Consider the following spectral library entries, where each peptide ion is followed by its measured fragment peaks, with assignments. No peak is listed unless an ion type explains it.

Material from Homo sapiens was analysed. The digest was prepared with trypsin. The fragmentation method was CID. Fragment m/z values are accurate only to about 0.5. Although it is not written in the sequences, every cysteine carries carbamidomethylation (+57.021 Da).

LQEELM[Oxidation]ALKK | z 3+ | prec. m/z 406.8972
225.16;53 "b(2)-NH3"
242.20;141 "b(2)"
303.86;21 "y(5) 2+"
360.35;53 "y(6) 2+"
401.26;227 "parent-H2O 3+"
424.77;37 "y(7) 2+"
459.36;44 "y(4)"
460.32;12 "y(4) isotope"
480.42;301 "y(8)-H2O 2+"
489.46;1000 "y(8) 2+"
500.24;25 "b(4)"
553.31;246 "y(9) 2+"
613.33;25 "b(5)"
How sure: high, 99%

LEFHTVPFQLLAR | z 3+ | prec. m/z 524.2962
246.14;104 "y(2)"
359.25;357 "y(3)"
360.34;42 "y(3) isotope"
364.29;88 "b(6) 2+"
412.85;106 "b(7) 2+"
422.88;1000 "y(7) 2+"
472.32;805 "y(4)"
473.32;114 "y(4) isotope"
477.25;88 "b(8)-H2O 2+"
486.39;308 "b(8) 2+"
541.46;152 "b(9)-H2O 2+"
550.45;676 "b(9) 2+"
597.89;97 "b(10)-H2O 2+"
600.39;337 "y(5)"
601.37;73 "y(5) isotope"
606.95;500 "b(10) 2+"
663.50;96 "b(11) 2+"
664.77;107 "y(11) 2+"
709.40;83 "b(6)-H2O"
727.39;553 "b(6)"
728.39;130 "b(6) isotope"
747.39;186 "y(6)"
748.37;63 "y(6) isotope"
844.51;188 "y(7)"
845.46;65 "y(7) isotope"
971.50;97 "b(8)"
How sure: high, 99%